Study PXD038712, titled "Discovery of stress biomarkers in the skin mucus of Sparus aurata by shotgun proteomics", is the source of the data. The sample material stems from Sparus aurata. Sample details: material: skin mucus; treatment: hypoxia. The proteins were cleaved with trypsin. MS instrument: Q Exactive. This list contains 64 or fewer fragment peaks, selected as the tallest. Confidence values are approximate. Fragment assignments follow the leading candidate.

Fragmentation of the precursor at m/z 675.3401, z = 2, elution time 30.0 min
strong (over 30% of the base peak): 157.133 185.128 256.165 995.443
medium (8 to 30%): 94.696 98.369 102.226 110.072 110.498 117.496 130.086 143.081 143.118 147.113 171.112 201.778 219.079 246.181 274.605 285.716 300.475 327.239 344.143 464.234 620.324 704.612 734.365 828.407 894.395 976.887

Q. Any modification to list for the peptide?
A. Yes; carbamidomethylation on C6.

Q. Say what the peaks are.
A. 147.11 is y1+ +K | 464.23 is y4+ +DTT | 620.32 is y6+ +GV | 734.37 is y7+ +N | 894.40 is y8+ +C[Carbamidomethyl] | 995.44 is y9+ +T | 185.13 is b2+ +LA | 256.17 is b3+ +A | 130.09 is y1-NH3+ | 157.13 is a2+ | 143.08 is int. AA | 143.12 is int. AV-CO | 171.11 is int. AV

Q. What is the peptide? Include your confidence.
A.
1. LAAVTC[Carbamidomethyl]NGVDTTK (0.99)

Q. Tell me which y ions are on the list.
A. y1, y4, y6, y7, y8 and y9.